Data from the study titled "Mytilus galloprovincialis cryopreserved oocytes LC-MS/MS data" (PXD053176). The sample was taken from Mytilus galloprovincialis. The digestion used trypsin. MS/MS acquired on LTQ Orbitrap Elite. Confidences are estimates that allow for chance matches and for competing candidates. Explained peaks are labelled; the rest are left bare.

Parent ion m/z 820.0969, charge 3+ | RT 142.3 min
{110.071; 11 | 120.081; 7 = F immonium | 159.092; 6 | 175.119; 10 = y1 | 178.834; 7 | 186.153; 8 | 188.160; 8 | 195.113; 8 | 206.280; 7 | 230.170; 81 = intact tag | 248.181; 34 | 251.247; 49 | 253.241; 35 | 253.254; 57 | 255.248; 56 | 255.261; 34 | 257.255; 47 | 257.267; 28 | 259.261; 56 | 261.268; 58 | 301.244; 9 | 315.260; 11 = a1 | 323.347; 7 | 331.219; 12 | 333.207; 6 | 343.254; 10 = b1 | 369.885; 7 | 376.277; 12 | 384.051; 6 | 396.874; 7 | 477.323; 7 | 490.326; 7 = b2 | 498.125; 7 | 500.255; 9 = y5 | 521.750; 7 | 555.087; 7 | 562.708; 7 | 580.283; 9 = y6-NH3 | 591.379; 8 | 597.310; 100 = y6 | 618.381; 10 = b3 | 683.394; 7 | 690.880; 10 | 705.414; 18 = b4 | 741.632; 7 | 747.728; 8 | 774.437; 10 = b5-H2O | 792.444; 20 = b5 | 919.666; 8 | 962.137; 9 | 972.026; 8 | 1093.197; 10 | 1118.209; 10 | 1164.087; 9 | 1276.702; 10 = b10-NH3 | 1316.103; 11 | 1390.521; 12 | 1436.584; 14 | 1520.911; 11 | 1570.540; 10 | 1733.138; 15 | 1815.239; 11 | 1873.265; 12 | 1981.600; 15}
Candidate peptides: {"(tmt)-LFQSSIPPPPMGPAPDPPGGNR": "fairly high, 90%"}
Mods: a TMT 6/10/11-plex tag on the N-terminus
Calculated monoisotopic mass: 2457.2678 Da
Precursor mass error: +0.5 ppm
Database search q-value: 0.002
Protein match: Epidermal growth factor receptor kinase substrate 8 (MGAL_10B049922, A0A8B6GM96)
Location: 185-206
Species: Mytilus galloprovincialis
Order not shown by the fragments: I6-D16, P18-N21